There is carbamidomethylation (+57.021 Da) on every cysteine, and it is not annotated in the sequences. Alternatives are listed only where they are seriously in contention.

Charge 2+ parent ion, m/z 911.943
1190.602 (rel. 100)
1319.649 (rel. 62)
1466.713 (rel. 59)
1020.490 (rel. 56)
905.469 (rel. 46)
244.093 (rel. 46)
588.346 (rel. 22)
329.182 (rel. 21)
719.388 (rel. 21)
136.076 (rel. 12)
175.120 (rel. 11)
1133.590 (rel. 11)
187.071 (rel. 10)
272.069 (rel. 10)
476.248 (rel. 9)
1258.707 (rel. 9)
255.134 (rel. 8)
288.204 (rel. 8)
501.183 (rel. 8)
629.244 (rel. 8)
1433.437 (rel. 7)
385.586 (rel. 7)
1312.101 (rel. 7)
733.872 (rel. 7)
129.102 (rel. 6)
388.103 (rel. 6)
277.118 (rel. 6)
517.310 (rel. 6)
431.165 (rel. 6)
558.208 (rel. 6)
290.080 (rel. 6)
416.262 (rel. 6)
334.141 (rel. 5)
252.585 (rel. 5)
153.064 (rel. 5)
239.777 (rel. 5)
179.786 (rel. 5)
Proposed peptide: GEGLFEGLDWMATQIR (high, 99%)
Modifications: none; Bond coverage: 14 of 15; Protein: Uncharacterized protein (NEMVEDRAFT_v1g178803, A7RJK4); Protein positions: 163-178; Taxon: Nematostella vectensis; Order not fixed by the main ion series: G1-E2
Peak labels: {"175.120": "y1", "288.204": "y2", "416.262": "y3", "517.310": "y4", "588.346": "y5", "719.388": "y6", "905.469": "y7", "1020.490": "y8", "1133.590": "y9", "1190.602": "y10", "1319.649": "y11", "1466.713": "y12", "187.071": "b2", "244.093": "b3", "277.118": "internal FE", "334.141": "internal FEG"}

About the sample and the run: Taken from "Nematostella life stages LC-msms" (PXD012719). Sample from Nematostella vectensis. Protein digestion was performed with trypsin. Instrument used: Q Exactive. Peaks come from MaxQuant's processed lists, in which most multiply charged fragments are given as 1+.